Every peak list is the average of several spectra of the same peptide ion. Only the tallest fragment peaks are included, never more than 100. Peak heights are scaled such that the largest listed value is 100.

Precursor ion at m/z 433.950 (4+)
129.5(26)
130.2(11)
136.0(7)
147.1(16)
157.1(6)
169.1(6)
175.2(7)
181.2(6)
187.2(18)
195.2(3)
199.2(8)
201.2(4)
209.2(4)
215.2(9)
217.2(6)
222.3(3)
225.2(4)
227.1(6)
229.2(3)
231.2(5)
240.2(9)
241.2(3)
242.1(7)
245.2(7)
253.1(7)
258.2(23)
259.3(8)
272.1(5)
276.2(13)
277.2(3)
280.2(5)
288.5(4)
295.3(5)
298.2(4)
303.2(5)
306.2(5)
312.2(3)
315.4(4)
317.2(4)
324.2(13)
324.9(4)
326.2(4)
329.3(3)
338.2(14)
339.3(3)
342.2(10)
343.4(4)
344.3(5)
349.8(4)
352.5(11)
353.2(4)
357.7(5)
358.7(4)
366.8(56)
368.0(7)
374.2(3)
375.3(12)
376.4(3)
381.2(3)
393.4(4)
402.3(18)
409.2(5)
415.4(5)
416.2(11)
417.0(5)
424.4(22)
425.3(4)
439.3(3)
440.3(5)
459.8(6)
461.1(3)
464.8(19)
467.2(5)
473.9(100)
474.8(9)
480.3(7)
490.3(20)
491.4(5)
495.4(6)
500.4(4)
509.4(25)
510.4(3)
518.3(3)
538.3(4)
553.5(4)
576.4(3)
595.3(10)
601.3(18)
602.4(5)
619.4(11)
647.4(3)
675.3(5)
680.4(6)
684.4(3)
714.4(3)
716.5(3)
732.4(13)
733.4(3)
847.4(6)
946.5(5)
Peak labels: {"y1": 147.1, "a2": 187.2, "b2": 215.2, "y2-18": 258.2, "y2": 276.2, "a3": 324.2, "b6^2": 338.2, "b7^2": 366.8, "y3": 375.3, "y3 13C": 376.4, "b8^2": 416.2, "b9-18^2": 464.8, "b4": 467.2, "b9^2": 473.9, "y4": 490.3, "y4 13C": 491.4, "b10^2": 509.4, "b5": 538.3, "y5-18": 601.3, "y5": 619.4, "b6": 675.3, "y6": 716.5, "b7": 732.4, "b7 13C": 733.4, "b9": 946.5}
Rank 1: VDHDAHGVDAPEDVEK 99%
PTMs: none; Formula: C72H109N21O29; Calculated mass: 1731.7700 Da; Matched intensity: 49%; Bond coverage: 13 of 15; Protein match: 3-deoxy-manno-octulosonate cytidylyltransferase (KDSB, Q9M4G3); Residues: 272-287

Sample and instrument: Organism of origin: Zea mays. MS2 fragmentation method: HCD. Fragment masses are of low resolution, good to about 0.5 m/z.